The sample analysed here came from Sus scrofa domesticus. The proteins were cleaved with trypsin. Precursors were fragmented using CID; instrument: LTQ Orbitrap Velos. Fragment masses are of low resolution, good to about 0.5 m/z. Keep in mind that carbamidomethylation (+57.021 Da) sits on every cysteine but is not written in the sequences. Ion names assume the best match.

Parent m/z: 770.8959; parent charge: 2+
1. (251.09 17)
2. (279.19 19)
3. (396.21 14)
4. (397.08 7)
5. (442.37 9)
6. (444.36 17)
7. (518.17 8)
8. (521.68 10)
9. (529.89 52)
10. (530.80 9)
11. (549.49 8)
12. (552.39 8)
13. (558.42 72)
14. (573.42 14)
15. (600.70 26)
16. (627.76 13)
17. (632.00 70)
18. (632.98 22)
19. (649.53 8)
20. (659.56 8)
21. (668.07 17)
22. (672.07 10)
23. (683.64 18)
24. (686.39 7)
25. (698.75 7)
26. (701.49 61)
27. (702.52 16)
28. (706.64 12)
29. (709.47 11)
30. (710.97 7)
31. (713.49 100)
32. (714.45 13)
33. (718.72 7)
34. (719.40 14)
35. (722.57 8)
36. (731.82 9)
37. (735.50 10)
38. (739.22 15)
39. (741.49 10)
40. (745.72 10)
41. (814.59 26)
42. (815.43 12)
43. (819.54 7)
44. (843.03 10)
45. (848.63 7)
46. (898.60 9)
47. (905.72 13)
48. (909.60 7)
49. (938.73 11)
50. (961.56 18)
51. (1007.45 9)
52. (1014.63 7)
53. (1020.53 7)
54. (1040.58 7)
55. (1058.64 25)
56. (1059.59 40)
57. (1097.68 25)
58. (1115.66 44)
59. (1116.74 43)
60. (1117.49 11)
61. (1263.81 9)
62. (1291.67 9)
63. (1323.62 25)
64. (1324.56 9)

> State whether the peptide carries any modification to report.
None.

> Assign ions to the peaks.
444.36 (y4); 701.49 (y6); 814.59 (y7); 961.56 (y8); 1058.64 (y9); 529.89 (y9^2); 1115.66 (y10); 558.42 (y10^2); 632.00 (y11^2); 713.49 (y12^2); 279.19 (b2); 1097.68 (b9); 1323.62 (b11); 1040.58 (y9-H2O); 709.47 (b6-H2O); 251.09 (a2); 552.39 (a5); 702.52 (y6 M+1); 815.43 (y7 M+1); 1324.56 (b11 M+1)

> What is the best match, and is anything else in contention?
1. DYFGPFLTRPEAK - near certain, 99%

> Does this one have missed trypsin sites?
The peptide contains none.

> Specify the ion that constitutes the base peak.
m/z 713.49 represents y12^2, namely the last 12 residues (YFGPFLTRPEAK), charge 2+.

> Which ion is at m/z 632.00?
The peak at m/z 632.00 is y11^2: the last 11 residues (FGPFLTRPEAK), charge 2+.

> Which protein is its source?
SSD domain-containing protein (A0A8D0Z467), residues 563 to 575 (shared; other genes: 9).